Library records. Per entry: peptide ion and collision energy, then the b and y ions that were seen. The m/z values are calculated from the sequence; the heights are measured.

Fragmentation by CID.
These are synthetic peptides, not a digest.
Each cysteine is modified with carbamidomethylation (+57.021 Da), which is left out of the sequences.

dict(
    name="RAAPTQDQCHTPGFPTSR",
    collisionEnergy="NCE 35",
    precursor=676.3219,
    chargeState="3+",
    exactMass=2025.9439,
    mz_values=np.array([1420.639,1402.617,1363.617,1287.590,1266.564,1165.517,1159.531,1028.458,999.501,935.929,900.410,883.407,868.427,864.892,862.442,832.884,816.365,765.841,761.394,740.369,710.823,701.812,682.312,664.341,633.786,625.342,607.320,583.262,514.733,500.254,497.283,460.251,434.717,431.725,396.235,381.201,370.688,363.199,332.674,313.174,304.164,299.183,262.151,249.145,228.146,198.621]),
    intensity_values=np.array([2,2,2,4,8,12,13,96,52,30,32,7,69,31,167,20,7,12,999,255,31,39,1,338,838,214,26,235,39,28,23,103,10,13,5,20,13,6,1,6,6,22,9,1,7,1]),
    annotation=["b13","y12","b12","y11","b11","b10","y10","b9","y9","y17^2","y16^2","b16^2","b8","y15^2","y8","b15^2","y14^2","y13^2","y7","b7","b13^2","y12^2","b12^2","y6","b11^2","b6","y5","b10^2","b9^2","y9^2","b5","y4","b8^2","y8^2","b4","y7^2","b7^2","y3","y6^2","b6^2","y5^2","b3","y2","b5^2","b2","b4^2"]
)

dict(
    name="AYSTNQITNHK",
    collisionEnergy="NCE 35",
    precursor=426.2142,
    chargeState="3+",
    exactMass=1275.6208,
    mz_values=np.array([955.496,854.448,778.373,740.405,665.289,612.346,603.299,565.765,537.230,521.767,499.262,478.251,427.728,398.215,370.706,322.140,284.172,250.135,235.108,147.113]),
    intensity_values=np.array([1,1,1,1,3,7,34,3,2,999,31,30,1,4,1,7,1,2,112,1]),
    annotation=["y8","y7","b7","y6","b6","y5","y10^2","b10^2","b5","y9^2","y4","y8^2","y7^2","y3","y6^2","b3","y2","y4^2","b2","y1"]
)

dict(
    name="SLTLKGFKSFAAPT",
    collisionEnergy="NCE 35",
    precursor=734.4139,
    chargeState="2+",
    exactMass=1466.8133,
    mz_values=np.array([1267.704,1251.710,1180.672,1166.657,1109.635,1053.573,962.567,925.478,875.535,868.456,747.440,721.388,674.885,634.356,626.358,600.372,593.293,590.840,583.832,555.321,543.350,527.290,506.261,481.787,463.243,438.271,415.255,374.224,361.198,359.193,302.171,288.155,217.118]),
    intensity_values=np.array([11,999,169,18,58,107,22,325,65,39,77,49,86,87,84,32,16,8,28,4,24,16,17,4,1,1,34,1,1,7,56,42,165]),
    annotation=["y12","b12","b11","y11","b10","y10","b9","y9","b8","y8","b7","y7","b13^2","y12^2","b12^2","b6","y6","b11^2","y11^2","b10^2","b5","y10^2","y5","b9^2","y9^2","b8^2","b4","b7^2","y7^2","y4","b3","y3","y2"]
)